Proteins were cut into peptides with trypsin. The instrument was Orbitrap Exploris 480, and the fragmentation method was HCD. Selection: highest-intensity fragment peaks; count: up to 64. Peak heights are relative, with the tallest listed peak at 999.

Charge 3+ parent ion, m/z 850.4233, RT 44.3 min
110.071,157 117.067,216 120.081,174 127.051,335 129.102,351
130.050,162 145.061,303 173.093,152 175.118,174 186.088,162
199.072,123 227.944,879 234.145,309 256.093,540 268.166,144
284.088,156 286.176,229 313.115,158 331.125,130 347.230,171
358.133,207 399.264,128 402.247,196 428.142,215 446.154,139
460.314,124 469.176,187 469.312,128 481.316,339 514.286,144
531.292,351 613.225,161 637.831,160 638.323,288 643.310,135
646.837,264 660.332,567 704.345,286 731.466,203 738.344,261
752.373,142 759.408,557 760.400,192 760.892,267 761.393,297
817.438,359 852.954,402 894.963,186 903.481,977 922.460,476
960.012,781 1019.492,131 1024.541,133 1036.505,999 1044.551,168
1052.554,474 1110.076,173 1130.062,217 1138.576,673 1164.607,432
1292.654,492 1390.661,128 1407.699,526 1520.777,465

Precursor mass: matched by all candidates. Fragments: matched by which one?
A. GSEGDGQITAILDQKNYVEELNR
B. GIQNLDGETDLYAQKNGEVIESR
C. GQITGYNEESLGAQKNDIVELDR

A: GSEGDGQITAILDQKNYVEELNR. Ion types: b and y; matched: 24 for A, 2 for B and 2 for C.

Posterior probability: 99%
Peak labels: 1036.505 is y8; 903.481 is y15++; 960.012 is y16++; 1138.576 is y20++; 660.332 is y5; 759.408 is y6; 256.093 is b3-H2O; 1407.699 is y11; 1292.654 is y10; 922.460 is y7; 1052.554 is y18++; 1520.777 is y12; 1164.607 is y9; 852.954 is y14++; 817.438 is y13++; 531.292 is y4; 127.051 is b2-H2O; 145.061 is b2; 761.393 is y12++ iso1; 638.323 is y10-NH3++; 704.345 is y11++; 760.892 is y12++; 646.837 is y10++; 286.176 is internal ITA; 1130.062 is y20-NH3++; 117.067 is a2; 428.142 is b5-H2O; 402.247 is y3; 894.963 is y15-NH3++; 175.118 is y1; 1110.076 is y19++; 186.088 is internal GQ; 613.225 is b7-H2O; 637.831 is y10-H2O++; 313.115 is b4-H2O; 173.093 is internal TA; 268.166 is internal ITA-H2O; 752.373 is y12-NH3++; 446.154 is b5; 643.310 is y5-NH3; 1019.492 is y8-NH3; 331.125 is b4; 1390.661 is y11-NH3; 399.264 is internal ITAI